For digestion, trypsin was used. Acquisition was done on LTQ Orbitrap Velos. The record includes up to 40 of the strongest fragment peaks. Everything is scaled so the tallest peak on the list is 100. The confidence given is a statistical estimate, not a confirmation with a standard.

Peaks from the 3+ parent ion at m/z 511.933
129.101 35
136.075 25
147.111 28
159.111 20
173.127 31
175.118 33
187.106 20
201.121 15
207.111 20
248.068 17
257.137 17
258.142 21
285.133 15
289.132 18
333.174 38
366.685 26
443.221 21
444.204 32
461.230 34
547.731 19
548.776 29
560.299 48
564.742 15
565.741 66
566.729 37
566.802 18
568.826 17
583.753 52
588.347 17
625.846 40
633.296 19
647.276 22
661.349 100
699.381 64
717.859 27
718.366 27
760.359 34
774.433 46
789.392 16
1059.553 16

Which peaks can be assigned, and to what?
147.111 (y1) | 333.174 (y3) | 461.230 (y4) | 560.299 (y5) | 661.349 (y6) | 774.433 (y7) | 1059.553 (y10) | 717.859 (y13(2+)) | 187.106 (b2) | 647.276 (b6) | 760.359 (b7) | 129.101 (y1-H2O) | 258.142 (y2-H2O) | 443.221 (y4-H2O) | 444.204 (y4-NH3) | 159.111 (a2) | 173.127 (internal-TV-CO) | 201.121 (internal-TV) | 248.068 (internal-SC[Carbamidomethyl]) | 289.132 (internal-C[Carbamidomethyl]K) | 718.366 (y13(2+) iso1)

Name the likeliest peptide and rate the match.
VSC[Carbamidomethyl]KDGILTVQGEK (confidence 99%)

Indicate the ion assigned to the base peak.
Identity of m/z 661.349: y6 - the last 6 residues (TVQGEK), charge 1+.

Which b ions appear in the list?
b2, b6 and b7.